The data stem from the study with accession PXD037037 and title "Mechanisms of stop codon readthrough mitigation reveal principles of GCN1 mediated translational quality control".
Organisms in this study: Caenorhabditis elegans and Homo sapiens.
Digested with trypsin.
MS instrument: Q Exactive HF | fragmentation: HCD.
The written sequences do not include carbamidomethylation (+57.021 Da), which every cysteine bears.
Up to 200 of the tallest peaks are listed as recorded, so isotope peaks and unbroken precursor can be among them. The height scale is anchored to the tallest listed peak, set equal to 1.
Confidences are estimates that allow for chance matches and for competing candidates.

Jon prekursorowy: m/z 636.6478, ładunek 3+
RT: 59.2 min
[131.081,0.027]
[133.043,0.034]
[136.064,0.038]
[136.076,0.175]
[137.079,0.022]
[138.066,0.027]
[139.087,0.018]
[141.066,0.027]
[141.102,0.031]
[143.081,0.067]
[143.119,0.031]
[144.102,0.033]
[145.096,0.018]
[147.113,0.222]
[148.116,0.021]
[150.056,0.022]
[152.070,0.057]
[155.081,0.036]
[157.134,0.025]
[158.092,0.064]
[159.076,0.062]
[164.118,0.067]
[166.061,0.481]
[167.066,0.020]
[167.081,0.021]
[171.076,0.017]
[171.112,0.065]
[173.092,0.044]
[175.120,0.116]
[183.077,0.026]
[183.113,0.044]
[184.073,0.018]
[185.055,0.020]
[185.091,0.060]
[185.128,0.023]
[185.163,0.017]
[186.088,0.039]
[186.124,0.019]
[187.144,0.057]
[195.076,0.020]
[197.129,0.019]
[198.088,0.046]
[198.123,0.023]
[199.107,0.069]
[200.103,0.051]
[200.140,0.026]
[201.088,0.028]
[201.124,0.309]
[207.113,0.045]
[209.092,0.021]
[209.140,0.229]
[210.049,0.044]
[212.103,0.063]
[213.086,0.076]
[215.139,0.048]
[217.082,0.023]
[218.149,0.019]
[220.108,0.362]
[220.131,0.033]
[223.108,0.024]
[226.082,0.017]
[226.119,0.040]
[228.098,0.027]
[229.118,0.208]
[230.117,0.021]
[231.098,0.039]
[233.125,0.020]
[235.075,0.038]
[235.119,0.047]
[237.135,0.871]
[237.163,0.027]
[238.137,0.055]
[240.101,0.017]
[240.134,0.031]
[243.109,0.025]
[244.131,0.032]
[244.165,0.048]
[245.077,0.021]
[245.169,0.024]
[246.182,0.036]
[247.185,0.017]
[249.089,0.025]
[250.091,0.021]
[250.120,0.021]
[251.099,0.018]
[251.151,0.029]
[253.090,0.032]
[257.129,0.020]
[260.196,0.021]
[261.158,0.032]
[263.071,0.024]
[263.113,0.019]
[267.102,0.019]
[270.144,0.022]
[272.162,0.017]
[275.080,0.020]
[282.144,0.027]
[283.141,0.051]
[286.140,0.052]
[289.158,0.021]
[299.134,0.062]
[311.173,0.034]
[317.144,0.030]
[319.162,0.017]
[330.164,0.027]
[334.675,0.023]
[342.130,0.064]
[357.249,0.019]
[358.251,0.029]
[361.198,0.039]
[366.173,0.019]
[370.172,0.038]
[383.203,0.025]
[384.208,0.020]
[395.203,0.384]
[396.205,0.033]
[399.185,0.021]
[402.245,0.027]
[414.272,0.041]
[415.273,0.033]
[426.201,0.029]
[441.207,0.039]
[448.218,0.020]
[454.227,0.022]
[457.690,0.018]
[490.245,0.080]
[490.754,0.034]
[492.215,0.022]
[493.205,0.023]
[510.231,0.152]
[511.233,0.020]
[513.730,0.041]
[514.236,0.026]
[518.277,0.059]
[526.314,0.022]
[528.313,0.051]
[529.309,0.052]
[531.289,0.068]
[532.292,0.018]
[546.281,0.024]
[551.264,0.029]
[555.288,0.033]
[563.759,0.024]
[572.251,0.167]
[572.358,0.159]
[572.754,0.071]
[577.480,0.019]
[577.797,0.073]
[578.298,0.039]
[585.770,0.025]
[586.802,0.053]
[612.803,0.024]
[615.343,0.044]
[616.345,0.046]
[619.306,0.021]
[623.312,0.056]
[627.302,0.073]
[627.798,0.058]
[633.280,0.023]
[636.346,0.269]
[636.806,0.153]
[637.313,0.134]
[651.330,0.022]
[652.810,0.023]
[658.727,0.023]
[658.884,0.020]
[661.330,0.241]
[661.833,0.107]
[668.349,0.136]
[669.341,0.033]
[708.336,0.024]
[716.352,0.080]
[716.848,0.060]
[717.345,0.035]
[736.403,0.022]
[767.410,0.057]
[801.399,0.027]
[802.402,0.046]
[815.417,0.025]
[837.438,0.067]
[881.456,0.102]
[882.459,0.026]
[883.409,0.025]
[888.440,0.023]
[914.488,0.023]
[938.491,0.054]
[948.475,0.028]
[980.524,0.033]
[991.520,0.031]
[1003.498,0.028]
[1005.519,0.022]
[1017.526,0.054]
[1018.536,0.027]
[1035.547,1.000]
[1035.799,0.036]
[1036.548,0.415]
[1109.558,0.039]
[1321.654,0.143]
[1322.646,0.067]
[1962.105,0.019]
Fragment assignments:
  143.081 b(2)
  158.092 y(1)-NH3
  175.120 y(1)
  226.119 b(3)-H2O
  244.131 b(3)
  283.141 b(4)-H2O
  289.158 y(2)
  334.675 y(5) 2+
  370.172 b(5)-H2O
  402.245 y(3)
  441.207 b(6)-H2O
  531.289 y(4)
  532.292 y(4) iso1
  546.281 y(9)-H2O 2+
  555.288 y(9) 2+
  612.803 y(10) 2+
  651.330 y(5)-NH3
  652.810 y(11)-NH3 2+
  661.330 y(11) 2+
  661.833 y(11) 2+ iso1
  668.349 y(5)
  716.352 y(12)-H2O 2+
  716.848 y(12)-H2O 2+ iso1
  717.345 y(12)-H2O 2+ iso2
  767.410 y(6)
  881.456 y(7)
  882.459 y(7) iso1
  883.409 y(16) 2+
  980.524 y(8)
  1109.558 y(9)
  1321.654 y(11)
  1322.646 y(11) iso1
Suggested sequence: AATGSAQPDEVNVHELNR (0.99)
Chemical formula: C78H126N26O30; Mass error: +4.3 ppm; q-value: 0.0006; Organism: Caenorhabditis elegans; Order not shown by the fragments: G4-Q7